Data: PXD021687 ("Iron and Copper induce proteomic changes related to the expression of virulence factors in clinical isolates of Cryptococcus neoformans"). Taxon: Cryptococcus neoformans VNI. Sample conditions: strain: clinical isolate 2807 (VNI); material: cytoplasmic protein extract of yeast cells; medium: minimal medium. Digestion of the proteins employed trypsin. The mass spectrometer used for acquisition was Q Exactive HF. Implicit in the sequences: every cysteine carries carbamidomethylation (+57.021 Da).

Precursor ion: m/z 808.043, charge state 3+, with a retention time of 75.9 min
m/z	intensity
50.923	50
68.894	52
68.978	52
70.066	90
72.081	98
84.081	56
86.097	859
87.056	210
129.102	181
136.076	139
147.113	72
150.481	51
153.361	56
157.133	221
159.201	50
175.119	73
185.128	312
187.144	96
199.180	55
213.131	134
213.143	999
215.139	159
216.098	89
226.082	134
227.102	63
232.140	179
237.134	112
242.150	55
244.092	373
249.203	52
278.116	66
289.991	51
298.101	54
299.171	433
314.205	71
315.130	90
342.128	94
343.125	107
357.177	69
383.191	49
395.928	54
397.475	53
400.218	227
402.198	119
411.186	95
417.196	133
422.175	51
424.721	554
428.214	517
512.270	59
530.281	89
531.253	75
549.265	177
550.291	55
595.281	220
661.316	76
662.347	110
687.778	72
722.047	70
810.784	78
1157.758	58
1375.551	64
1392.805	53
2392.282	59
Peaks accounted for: 175.119 y(1); 232.140 y(2); 595.281 y(5); 424.721 y(7)²⁺; 185.128 b(2); 299.171 b(3); 428.214 b(4); 411.186 b(4)-NH3; 157.133 a(2); 400.218 a(4); 315.130 internal ANE; 342.128 internal PED; 70.066 Imm-P; 86.097 Imm-L/I; 87.056 Imm-N; 136.076 Imm-Y
ID: IANEPEDSTYIPEDPREFSGR
P(correct): 0.90
Modifications: none
Explained intensity: 46%
Backbone bonds with an ion: 7 of 20
Protein: Glutamine-dependent NAD(+) synthetase (CNAG_01912, J9VV24)
Taxon: Cryptococcus neoformans
Neutral mass: 2421.107 Da
Order taken from the database: I1-A2, P5-D14, P15-R16, E17-S19